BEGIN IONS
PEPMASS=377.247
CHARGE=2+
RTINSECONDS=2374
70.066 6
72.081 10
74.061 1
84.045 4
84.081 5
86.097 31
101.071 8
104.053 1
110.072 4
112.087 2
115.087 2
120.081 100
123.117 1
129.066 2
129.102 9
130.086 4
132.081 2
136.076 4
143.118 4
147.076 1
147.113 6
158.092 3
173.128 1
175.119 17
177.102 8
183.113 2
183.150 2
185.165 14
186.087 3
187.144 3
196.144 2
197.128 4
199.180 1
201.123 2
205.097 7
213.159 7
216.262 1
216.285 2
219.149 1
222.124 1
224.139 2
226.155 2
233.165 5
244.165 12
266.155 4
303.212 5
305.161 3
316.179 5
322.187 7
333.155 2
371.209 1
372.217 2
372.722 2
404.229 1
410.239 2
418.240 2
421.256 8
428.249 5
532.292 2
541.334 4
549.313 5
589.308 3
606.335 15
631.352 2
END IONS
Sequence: VIIPSPK
P(correct): 98%
Mods: none
Monoisotopic mass: 752.4796 Da
Matched intensity: 30%
Observed mass: 752.479 Da
Stretches of unproven order: V1-I2, P4-S5
Peak annotations:
- 70.066: P immonium
- 72.081: V immonium
- 84.081: K-NH3 immonium
- 86.097: L/I immonium
- 129.102: y1-H2O
- 130.086: y1-NH3
- 147.113: y1
- 185.165: a2
- 213.159: b2
- 226.155: y2-H2O
- 244.165: y2
- 410.239: y4-H2O
- 428.249: y4
- 541.334: y5

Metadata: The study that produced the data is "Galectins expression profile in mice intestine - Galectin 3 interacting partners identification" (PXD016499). The origin of the sample is Mus musculus. Sample details: strain: C57BL/6; material: jejunum enterocytes. The digesting enzyme was trypsin. The fragments were produced by HCD.